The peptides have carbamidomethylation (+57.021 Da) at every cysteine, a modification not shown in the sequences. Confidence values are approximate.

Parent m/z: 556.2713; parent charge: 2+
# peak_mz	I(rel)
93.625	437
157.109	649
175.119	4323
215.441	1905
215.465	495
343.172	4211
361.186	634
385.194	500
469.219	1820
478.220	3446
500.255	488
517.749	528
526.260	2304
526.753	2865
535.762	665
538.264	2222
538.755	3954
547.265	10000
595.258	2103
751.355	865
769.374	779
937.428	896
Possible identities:
1. RADHDRGER | 99%
PTMs: none
Chemical formula: C42H70N20O16
Calculated mass: 1110.5279 Da
Error: +0.2 ppm
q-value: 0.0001
Source protein: Elongation factor G (FRAAL2131, Q0RNV6)
Position in protein: 253-261
Stretches of unproven order: A2-D3, H4-D5, G7-E8
Annotation: y1-H2O (157.109) | y1 (175.119) | b3 (343.172) | y3 (361.186) | y6++ (385.194) | b8++ (469.219) | y8++ (478.220) | y4-NH3 (500.255) | precursor-H2O++ (547.265) | b5 (595.258) | b6 (751.355) | y6 (769.374) | b8 (937.428)

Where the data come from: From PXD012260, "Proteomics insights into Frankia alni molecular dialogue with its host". The material is from Frankia alni ACN14a. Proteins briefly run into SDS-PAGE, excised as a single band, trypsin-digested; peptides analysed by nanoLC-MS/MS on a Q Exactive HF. The sample: strain: ACN14a. Cleaved with trypsin.